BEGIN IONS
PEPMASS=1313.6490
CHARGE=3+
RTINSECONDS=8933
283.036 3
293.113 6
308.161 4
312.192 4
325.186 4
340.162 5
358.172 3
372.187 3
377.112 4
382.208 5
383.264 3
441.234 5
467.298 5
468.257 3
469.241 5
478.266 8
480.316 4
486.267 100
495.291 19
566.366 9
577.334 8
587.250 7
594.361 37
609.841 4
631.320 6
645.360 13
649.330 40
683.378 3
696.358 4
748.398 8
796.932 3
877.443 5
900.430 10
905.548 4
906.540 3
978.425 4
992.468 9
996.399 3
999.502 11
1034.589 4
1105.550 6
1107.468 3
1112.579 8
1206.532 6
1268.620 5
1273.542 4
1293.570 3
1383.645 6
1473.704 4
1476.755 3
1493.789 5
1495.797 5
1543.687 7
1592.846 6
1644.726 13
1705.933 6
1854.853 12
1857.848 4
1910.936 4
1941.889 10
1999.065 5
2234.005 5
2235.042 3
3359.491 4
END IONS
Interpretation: NPLGLVPTLETTAGEVIYESPITC[+57.0215]DYLDEVYPQNK [firm]
Modifications: carbamidomethylation on C24 | Elemental formula: C176H272N40O60S | Matched intensity: 76% | Species: Sparus aurata | Neutral mass: 3937.925 Da
Labelled peaks:
* 486.267 = y4
* 649.330 = y5
* 748.398 = y6
* 877.443 = y7
* 992.468 = y8
* 1105.550 = y9
* 1268.620 = y10
* 1383.645 = y11
* 1543.687 = y12
* 1644.726 = y13
* 1854.853 = y15
* 1941.889 = y16
* 2234.005 = y18
* 325.186 = b3
* 382.208 = b4
* 495.291 = b5
* 594.361 = b6
* 905.548 = b9
* 1034.589 = b10
* 1493.789 = b15
* 1592.846 = b16
* 1705.933 = b17
* 372.187 = y3-NH3
* 468.257 = y4-H2O
* 469.241 = y4-NH3
* 308.161 = b3-NH3
* 478.266 = b5-NH3
* 577.334 = b6-NH3
* 1476.755 = b15-NH3
* 467.298 = a5
* 566.366 = a6
* 293.113 = int. YE
* 312.192 = int. PTL
* 340.162 = int. PQN
* 377.112 = int. TC[+57.0215]D
* 383.264 = int. LGLV
* 441.234 = int. PTLE
* 480.316 = int. PLGLV
* 587.250 = int. PITC[+57.0215]D

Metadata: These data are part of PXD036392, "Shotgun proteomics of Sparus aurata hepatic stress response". Sample species: Sparus aurata. Experimental condition: material: liver; trial: net handling; time: 45 days. Proteins were proteolysed with trypsin. MS instrument: Q Exactive.